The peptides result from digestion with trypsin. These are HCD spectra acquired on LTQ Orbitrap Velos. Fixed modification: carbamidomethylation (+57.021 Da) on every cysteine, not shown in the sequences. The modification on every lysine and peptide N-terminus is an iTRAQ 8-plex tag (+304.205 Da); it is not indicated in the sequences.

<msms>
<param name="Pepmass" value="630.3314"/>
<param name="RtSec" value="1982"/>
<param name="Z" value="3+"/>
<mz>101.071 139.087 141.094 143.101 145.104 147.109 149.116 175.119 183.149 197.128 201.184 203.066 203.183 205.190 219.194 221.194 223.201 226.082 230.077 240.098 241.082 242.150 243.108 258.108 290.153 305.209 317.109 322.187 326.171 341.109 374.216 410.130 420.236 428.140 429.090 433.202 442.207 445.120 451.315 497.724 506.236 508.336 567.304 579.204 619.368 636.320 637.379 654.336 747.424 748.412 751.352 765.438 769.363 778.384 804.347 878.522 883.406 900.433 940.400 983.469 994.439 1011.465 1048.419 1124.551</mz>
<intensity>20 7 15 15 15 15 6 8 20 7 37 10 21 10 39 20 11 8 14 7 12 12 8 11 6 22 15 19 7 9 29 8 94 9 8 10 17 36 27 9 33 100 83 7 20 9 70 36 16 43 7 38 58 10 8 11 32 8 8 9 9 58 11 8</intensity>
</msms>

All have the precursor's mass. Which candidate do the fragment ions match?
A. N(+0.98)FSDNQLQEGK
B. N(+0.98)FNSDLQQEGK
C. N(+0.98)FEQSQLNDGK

A, N(+0.98)FSDNQLQEGK.

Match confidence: secure, 99%
Peak identities: imm. Q (101.071), int(SD) (203.066), int(DN) (230.077), int(QE-H2O) (240.098), int(QL) (242.150), int(NQ) (243.108), int(QE) (258.108), tag ion (305.209), int(SDN) (317.109), y(4)-H2O++ (374.216), b(1) (420.236), y(1) (451.315), y(2) (508.336), b(2) (567.304), y(3)-H2O (619.368), b(3)-H2O (636.320), y(3) (637.379), b(3) (654.336), y(4)-H2O (747.424), y(4)-NH3 (748.412), b(4)-H2O (751.352), y(4) (765.438), b(4) (769.363), y(5) (878.522), b(5) (883.406), a(6) (983.469), b(6)-NH3 (994.439), b(6) (1011.465), b(7) (1124.551)